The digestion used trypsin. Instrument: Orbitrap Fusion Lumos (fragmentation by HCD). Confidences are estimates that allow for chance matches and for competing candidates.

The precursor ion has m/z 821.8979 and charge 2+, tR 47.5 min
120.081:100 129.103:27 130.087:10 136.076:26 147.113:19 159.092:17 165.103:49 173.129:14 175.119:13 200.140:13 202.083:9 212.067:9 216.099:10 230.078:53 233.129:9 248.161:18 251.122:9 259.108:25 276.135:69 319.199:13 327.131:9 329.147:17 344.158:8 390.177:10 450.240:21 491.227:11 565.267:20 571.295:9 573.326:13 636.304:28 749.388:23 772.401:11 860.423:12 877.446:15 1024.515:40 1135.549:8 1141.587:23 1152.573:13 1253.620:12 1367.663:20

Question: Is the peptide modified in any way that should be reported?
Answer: No, nothing to report.

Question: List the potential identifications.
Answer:
1. FQNTQFQLADMATK, 99%

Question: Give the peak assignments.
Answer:
  147.11 y1 +K
  248.16 y2 +T
  319.20 y3 +A
  450.24 y4 +M
  565.27 y5 +D
  636.30 y6 +A
  749.39 y7 +L
  877.45 y8 +Q
  1024.52 y9 +F
  1152.57 y10 +Q
  1253.62 y11 +T
  1367.66 y12 +N
  276.14 b2 +FQ
  390.18 b3 +N
  491.23 b4 +T
  129.10 y1-H2O
  130.09 y1-NH3
  860.42 y8-NH3
  1135.55 y10-NH3
  259.11 b2-NH3
  216.10 int NT
  344.16 int QNT
  120.08 imm(F)

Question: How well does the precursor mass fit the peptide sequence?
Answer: Calculation gives m/z 821.8983, hence an error of -0.5 ppm.